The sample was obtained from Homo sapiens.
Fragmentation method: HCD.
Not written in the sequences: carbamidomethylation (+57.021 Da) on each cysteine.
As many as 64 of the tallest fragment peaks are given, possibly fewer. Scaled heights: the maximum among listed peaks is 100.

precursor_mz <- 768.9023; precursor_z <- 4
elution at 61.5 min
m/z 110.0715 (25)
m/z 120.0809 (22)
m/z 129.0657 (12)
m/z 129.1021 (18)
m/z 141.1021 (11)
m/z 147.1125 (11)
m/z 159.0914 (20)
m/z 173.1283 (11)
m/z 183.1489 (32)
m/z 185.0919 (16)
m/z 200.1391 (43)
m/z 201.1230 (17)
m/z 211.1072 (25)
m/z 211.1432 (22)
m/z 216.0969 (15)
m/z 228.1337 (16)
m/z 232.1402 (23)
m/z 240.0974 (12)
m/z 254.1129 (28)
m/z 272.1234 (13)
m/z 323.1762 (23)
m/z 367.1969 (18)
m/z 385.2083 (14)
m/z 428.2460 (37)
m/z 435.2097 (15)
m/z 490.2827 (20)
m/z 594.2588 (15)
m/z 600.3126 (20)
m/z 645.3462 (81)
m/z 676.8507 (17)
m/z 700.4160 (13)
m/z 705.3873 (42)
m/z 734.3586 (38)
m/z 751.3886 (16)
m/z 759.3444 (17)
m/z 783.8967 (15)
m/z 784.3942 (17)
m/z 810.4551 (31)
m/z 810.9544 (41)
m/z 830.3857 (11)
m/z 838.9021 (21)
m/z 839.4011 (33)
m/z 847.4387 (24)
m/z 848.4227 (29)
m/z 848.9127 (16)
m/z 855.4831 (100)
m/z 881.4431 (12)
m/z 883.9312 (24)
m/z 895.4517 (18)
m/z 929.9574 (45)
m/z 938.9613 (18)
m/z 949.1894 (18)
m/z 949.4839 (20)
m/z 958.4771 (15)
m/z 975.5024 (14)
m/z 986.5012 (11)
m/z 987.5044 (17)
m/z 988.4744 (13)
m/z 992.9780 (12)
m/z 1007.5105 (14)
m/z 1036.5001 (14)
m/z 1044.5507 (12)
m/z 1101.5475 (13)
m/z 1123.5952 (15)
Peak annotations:
ion	m/z
y4	435.2097
y6 +PL	645.3462
y6^2	323.1762
y8 +PL	855.4831
y8^2	428.2460
b2-H2O	211.1072
a2	201.1230
int PSS-H2O	254.1129
int PSS	272.1234
int PSSL	385.2083
immonium H	110.0715
Likeliest peptide: (ac)-SVPSSLSQSAINANSHGGPALSLPLPLHAAH
Conf.: uncertain
Could also be: -
Precursor neutral mass: 3071.580 Da